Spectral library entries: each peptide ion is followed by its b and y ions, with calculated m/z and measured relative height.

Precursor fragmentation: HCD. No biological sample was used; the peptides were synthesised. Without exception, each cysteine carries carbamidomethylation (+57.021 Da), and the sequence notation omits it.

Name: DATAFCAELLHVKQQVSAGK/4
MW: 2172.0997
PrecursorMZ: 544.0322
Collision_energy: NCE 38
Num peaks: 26
147.1128 43 y(1)
187.0713 88 b(2)
204.1343 71 y(2)
275.1714 44 y(3)
288.1190 29 b(3)
359.1561 4 b(4)
361.2086 3 y(10) 3+
362.2034 100 y(4)
423.2456 5 y(8) 2+
461.2718 32 y(5)
472.7798 9 y(9) 2+
541.3093 64 y(10) 2+
556.6348 14 y(15) 3+
589.3304 21 y(6)
597.8513 20 y(11) 2+
654.3933 23 y(12) 2+
717.3890 33 y(7)
718.9146 26 y(13) 2+
754.4332 65 y(14) 2+
834.4485 42 y(15) 2+
845.4839 67 y(8)
907.9827 5 y(16) 2+
944.5524 46 y(9)
1081.6113 42 y(10)
1194.6953 11 y(11)
1436.8220 3 y(13)

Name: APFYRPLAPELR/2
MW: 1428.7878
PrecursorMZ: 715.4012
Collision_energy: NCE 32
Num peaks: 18
169.0972 11 b(2)
175.1190 41 y(1)
288.2030 100 y(2)
316.1656 6 b(3)
479.2289 3 b(4)
514.2984 8 y(4)
557.8220 8 y(9) 2+
571.8033 2 b(10) 2+
585.3355 3 y(5)
628.3453 2 b(11) 2+
631.3562 4 y(10) 2+
635.3300 17 b(5)
679.8826 3 y(11) 2+
795.4723 50 y(7)
845.4669 6 b(7)
916.5040 15 b(8)
1142.5994 64 b(10)
1255.6833 11 b(11)

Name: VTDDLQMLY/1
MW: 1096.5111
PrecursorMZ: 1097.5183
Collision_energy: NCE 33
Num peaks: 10
182.0812 6 y(1)
201.1234 52 b(2)
295.1652 12 y(2)
316.1503 21 b(3)
426.2057 5 y(3)
431.1772 100 b(4)
544.2613 46 b(5)
672.3199 35 b(6)
803.3604 18 b(7)
916.4445 2 b(8)

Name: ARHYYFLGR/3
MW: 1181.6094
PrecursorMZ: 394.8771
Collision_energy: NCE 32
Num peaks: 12
175.1190 93 y(1)
183.1059 4 b(3) 2+
228.1455 53 b(2)
232.1404 37 y(2)
345.2245 64 y(3)
346.1692 4 b(5) 2+
365.2044 86 b(3)
492.2929 100 y(4)
528.2678 57 b(4)
655.3562 39 y(5)
691.3311 17 b(5)
818.4196 6 y(6)